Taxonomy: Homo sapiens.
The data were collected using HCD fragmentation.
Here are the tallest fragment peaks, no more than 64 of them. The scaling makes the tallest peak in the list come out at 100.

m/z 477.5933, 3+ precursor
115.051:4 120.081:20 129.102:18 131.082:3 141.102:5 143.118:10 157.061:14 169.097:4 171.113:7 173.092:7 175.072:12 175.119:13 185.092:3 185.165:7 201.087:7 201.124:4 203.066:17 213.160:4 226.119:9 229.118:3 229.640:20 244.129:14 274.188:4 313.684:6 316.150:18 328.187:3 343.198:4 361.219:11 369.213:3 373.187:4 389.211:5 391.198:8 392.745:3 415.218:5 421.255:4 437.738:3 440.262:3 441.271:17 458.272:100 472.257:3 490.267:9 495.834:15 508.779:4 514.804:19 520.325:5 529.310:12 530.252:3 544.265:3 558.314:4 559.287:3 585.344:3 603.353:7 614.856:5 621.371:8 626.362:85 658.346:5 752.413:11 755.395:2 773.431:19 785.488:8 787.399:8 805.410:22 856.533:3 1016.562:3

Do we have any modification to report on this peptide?
The answer is no.

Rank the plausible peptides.
1. SDLVDKFPAPSVR - high

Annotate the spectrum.
120.081 [immonium F] | 141.102 [PA-28 internal] | 169.097 [PA internal] | 175.072 [a2] | 175.119 [y1] | 185.092 [PS internal] | 185.165 [LV-28 internal] | 201.124 [DL-28 internal] | 203.066 [b2] | 213.160 [LV internal] | 229.118 [DL internal] | 229.640 [y4^2] | 244.129 [DK internal] | 274.188 [y2] | 313.684 [y6^2] | 316.150 [b3] | 328.187 [DLV internal] | 343.198 [VDK internal] | 361.219 [y3] | 391.198 [DKF internal] | 415.218 [b4] | 440.262 [y4-18] | 458.272 [y4] | 490.267 [VDKF internal] | 508.779 [y9^2] | 529.310 [y5] | 558.314 [y10^2] | 614.856 [y11^2] | 626.362 [y6] | 658.346 [b6] | 773.431 [y7] | 787.399 [b7-18] | 805.410 [b7] | 1016.562 [y9]

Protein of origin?
Cytoplasmic polyadenylation element-binding protein 1 (CPEB1, Q9BZB8), residues 154 to 166.

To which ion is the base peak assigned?
Peak m/z 458.272 -> y4: the last 4 residues (PSVR), charge 1+.